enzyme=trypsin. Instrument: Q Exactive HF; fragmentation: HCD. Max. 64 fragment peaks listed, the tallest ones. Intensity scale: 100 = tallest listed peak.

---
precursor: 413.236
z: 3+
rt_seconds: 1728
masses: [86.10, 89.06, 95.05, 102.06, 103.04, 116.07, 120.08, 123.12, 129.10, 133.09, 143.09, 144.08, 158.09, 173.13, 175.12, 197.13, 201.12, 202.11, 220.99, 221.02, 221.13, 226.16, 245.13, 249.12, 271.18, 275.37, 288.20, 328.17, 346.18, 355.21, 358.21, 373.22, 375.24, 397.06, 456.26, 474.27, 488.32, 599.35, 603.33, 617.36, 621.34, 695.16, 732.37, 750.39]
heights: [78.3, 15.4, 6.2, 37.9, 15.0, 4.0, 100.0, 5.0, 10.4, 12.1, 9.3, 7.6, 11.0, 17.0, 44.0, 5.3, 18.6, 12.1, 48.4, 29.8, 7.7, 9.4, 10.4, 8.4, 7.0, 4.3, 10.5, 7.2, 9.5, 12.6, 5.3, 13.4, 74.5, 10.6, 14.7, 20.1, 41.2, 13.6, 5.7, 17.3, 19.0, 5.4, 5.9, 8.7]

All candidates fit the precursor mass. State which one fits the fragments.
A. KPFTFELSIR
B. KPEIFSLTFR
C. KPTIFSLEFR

Answer: A (KPFTFELSIR).

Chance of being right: 99%
Fragment ions: y1 175.12, y2 288.20, y3 375.24, y4 488.32, y5 617.36, b2 226.16, b3 373.22, b4 474.27, b5 621.34, b6 750.39, y1-NH3 158.09, y2-NH3 271.18, y3-NH3 358.21, y5-H2O 599.35, b3-H2O 355.21, b4-H2O 456.26, b5-H2O 603.33, b6-H2O 732.37, internal LS-CO 173.13, internal LS 201.12, internal FT-CO 221.13, internal PF 245.13, internal FT 249.12, internal PFT-H2O 328.17, internal PFT 346.18, Imm-L/I 86.10, Imm-E 102.06, Imm-F 120.08